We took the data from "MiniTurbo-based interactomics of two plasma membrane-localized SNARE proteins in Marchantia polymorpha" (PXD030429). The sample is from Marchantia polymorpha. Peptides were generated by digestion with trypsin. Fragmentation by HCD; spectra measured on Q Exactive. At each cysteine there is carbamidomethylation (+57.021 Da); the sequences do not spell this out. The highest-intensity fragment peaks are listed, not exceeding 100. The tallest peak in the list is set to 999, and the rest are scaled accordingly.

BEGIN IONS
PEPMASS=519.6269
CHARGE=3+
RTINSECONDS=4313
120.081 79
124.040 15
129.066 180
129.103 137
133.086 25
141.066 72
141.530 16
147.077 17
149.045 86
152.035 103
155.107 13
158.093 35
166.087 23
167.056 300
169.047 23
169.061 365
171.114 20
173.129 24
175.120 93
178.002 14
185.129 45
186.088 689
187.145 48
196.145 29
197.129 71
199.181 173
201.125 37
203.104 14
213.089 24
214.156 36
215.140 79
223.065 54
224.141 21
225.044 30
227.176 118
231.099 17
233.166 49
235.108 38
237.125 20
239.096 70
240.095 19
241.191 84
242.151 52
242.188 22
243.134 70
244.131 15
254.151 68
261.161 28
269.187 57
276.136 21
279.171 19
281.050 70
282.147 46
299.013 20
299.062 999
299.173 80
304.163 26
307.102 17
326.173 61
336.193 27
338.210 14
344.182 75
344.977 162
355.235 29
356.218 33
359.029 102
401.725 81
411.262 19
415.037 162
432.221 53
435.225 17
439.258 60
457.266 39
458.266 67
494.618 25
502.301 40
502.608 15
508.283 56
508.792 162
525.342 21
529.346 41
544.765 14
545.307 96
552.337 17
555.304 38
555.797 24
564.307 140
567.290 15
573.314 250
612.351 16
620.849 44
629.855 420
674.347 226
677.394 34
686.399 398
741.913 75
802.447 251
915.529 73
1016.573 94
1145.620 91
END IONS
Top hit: GQIIETIKEIQER
Reliability: very strong
Molecular formula: C67H117N19O23 | Monoisotopic mass: 1555.8570 Da | Cleavages seen: 11 of 12 | Precursor neutral mass: 1555.859 Da
Peak annotations: 175.120 y1, 304.163 y2, 432.221 y3, 545.307 y4, 674.347 y5, 802.447 y6, 401.725 y6^2+, 915.529 y7, 458.266 y7^2+, 1016.573 y8, 508.792 y8^2+, 1145.620 y9, 573.314 y9^2+, 629.855 y10^2+, 686.399 y11^2+, 186.088 b2, 299.173 b3, 564.307 y9-H2O^2+, 620.849 y10-H2O^2+, 677.394 y11-H2O^2+, 741.913 y12-NH3^2+, 169.061 b2-NH3, 282.147 b3-NH3, 158.093 a2, 187.145 int(TI-CO), 197.129 int(TI-H2O), 199.181 int(II-CO), 203.104 int(ET-CO), 213.089 int(ET-H2O), 214.156 int(QI-CO), 215.140 int(TI), 227.176 int(II), 231.099 int(ET), 242.151 int(QI), 242.188 int(IK), 243.134 int(IE), 326.173 int(IET-H2O), 338.210 int(IIE-H2O), 344.182 int(IET), 355.235 int(QII), 356.218 int(IIE), 457.266 int(IIET)